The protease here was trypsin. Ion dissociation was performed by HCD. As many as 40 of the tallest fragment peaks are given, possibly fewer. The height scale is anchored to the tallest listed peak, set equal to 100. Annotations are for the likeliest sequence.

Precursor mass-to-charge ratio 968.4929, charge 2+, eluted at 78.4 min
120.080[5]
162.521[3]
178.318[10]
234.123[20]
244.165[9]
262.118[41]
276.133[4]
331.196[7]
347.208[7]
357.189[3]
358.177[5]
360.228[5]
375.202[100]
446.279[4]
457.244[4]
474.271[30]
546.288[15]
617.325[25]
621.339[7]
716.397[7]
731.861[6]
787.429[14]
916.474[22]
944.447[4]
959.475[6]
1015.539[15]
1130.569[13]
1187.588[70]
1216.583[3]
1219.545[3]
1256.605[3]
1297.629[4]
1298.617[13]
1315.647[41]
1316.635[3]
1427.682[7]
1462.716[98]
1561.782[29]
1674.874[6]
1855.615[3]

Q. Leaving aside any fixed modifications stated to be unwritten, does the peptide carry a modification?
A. Modifications to report: none.

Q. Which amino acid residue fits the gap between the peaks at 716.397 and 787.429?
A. Spacing 71.032 -> alanine (A), residue mass 71.037.

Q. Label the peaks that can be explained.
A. 244.165 -> y2 +PK, 331.196 -> y3 +S, 546.288 -> y5 +SQ, 617.325 -> y6 +A, 716.397 -> y7 +V, 787.429 -> y8 +A, 916.474 -> y9 +E, 1015.539 -> y10 +V, 1130.569 -> y11 +D, 1187.588 -> y12 +G, 1315.647 -> y13 +Q, 1462.716 -> y14 +F, 731.861 -> y14^2, 1561.782 -> y15 +V, 1674.874 -> y16 +L, 262.118 -> b2 +NF, 375.202 -> b3 +L, 474.271 -> b4 +V, 621.339 -> b5 +F, 1297.629 -> y13-18, 1298.617 -> y13-17, 357.189 -> b3-18, 358.177 -> b3-17, 457.244 -> b4-17, 234.123 -> a2, 347.208 -> a3, 446.279 -> a4, 276.133 -> int. FQ, 360.228 -> int. FLV, 120.080 -> immonium F

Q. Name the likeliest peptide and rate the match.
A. NFLVFQGDVEAVASQSPK
Assignment confidence: 0.99
Other contenders: -

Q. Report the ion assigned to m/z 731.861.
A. At m/z 731.861: y14^2, corresponding to the last 14 residues (FQGDVEAVASQSPK), charge 2+.

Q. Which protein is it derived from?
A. Structural maintenance of chromosomes protein (Rt10032_c03g1315, A0A511KAB6, Rhodotorula toruloides), residues 178 to 195 (shared; other genes: 2).

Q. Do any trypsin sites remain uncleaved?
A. No missed sites.

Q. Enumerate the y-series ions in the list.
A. y2, y3, y5, y6, y7, y8, y9, y10, y11, y12, y13, y14, y15 and y16.